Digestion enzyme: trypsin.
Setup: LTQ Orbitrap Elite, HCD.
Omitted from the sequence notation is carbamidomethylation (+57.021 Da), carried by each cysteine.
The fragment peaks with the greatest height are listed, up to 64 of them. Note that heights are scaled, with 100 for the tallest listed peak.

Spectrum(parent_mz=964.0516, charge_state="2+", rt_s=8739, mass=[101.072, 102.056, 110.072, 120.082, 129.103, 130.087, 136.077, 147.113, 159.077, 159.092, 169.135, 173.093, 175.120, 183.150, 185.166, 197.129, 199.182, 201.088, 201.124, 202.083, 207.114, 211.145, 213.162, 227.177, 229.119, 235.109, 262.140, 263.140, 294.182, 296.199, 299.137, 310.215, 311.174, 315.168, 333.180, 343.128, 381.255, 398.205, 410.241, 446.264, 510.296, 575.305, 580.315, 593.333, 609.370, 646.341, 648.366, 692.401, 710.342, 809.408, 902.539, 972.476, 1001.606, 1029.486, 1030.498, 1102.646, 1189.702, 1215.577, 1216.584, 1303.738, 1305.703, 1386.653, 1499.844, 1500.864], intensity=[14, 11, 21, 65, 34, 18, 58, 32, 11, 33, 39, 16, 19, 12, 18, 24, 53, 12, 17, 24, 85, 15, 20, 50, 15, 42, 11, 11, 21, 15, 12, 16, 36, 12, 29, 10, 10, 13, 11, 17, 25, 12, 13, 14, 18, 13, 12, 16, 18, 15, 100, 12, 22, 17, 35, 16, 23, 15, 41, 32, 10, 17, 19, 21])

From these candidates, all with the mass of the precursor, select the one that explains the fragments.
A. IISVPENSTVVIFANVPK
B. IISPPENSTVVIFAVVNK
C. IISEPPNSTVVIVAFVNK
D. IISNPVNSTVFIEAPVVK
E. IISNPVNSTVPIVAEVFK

Candidate E, IISNPVNSTVPIVAEVFK. The counts of b and y ions that match are 2 for A, 2 for B, 2 for C, 8 for D and 11 for E.

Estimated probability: 0.99
Assigned peaks:
902.539  y8
120.082  Imm-F
199.182  a2
227.177  b2
311.174  NPV internal
129.103  y1-H2O
1303.738  y12
147.113  y1
510.296  PIVAE internal
1189.702  y11
1001.606  y9
294.182  y2
1499.844  y14
130.087  y1-NH3
310.215  VPI internal
692.401  y6
1102.646  y10
296.199  b3-H2O
593.333  y5
398.205  SNPV internal
299.137  SNP internal
315.168  ISN internal
410.241  b4-H2O
102.056  Imm-E
381.255  PIVA internal